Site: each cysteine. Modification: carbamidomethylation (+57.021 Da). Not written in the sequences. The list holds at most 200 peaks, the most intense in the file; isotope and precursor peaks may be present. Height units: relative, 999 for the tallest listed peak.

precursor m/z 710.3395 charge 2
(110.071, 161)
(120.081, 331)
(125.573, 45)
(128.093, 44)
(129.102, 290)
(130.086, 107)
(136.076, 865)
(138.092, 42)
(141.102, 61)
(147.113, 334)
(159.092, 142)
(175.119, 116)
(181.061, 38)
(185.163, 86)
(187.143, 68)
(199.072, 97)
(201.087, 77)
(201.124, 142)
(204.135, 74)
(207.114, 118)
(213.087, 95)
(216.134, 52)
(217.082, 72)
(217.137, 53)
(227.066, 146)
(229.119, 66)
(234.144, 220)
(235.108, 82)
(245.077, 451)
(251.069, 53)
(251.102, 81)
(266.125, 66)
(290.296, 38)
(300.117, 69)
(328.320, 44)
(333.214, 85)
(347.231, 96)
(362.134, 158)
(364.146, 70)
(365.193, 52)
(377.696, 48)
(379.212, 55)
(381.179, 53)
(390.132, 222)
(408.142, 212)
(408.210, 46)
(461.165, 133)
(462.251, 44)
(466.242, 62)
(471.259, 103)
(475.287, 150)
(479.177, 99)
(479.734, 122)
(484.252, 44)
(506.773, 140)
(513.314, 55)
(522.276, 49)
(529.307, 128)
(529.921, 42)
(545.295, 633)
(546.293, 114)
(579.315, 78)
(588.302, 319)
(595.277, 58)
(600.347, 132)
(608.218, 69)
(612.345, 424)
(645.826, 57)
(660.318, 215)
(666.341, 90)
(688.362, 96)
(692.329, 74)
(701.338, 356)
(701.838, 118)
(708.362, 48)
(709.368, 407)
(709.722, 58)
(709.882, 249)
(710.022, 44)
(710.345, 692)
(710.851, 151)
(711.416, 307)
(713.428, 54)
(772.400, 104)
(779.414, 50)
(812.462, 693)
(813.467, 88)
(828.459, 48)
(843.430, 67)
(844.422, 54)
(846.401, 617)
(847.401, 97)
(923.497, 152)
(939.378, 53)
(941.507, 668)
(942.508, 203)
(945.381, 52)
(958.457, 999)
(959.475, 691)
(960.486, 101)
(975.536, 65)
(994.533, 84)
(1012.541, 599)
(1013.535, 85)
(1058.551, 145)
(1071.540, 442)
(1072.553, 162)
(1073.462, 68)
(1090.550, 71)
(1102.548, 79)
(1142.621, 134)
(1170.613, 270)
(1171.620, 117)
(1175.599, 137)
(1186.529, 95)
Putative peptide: EDYAETVHQLSK
Confidence: very strong
Mods: none
Share of listed intensity explained: 50%
Bond coverage: 10 of 11
Neutral mass: 1418.664 Da
Termini: one end was not made by the enzyme
Order taken from the database: T6-V7
Peak labels: 110.07 imm. H, 129.10 y1-H2O, 130.09 y1-NH3, 136.08 imm. Y, 147.11 y1, 201.09 internal-AE, 201.12 internal-TV, 207.11 internal-YA-CO, 216.13 y2-H2O, 217.08 a2, 227.07 b2-H2O, 234.14 y2, 235.11 internal-YA, 245.08 b2, 266.13 internal-HQ, 347.23 y3, 365.19 internal-VHQ, 390.13 b3-H2O, 408.14 b3, 461.17 b4-H2O, 462.25 y8-H2O++, 466.24 internal-TVHQ, 471.26 y8++, 475.29 y4, 479.18 b4, 506.77 y9++, 588.30 y10++, 608.22 b5, 612.35 y5, 645.83 y11++, 701.34 prec-H2O++, 701.84 prec-H2O++ isotope, 710.35 prec++, 710.85 prec++ isotope, 812.46 y7, 813.47 y7 isotope, 923.50 y8-H2O, 941.51 y8, 942.51 y8 isotope, 945.38 b8, 994.53 y9-H2O, 1012.54 y9, 1073.46 b9, 1175.60 y10, 1186.53 b10

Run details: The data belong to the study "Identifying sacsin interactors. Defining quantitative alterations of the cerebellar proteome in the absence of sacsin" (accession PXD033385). The study's record names Homo sapiens and Mus musculus. Sample conditions: strain: C57BL/6; material: cerebellum; genotype: wild type; extract: whole tissue lysate (8 M urea); method: Orbitrap Exploris 480. Digested with trypsin. For these spectra the fragmentation method was HCD.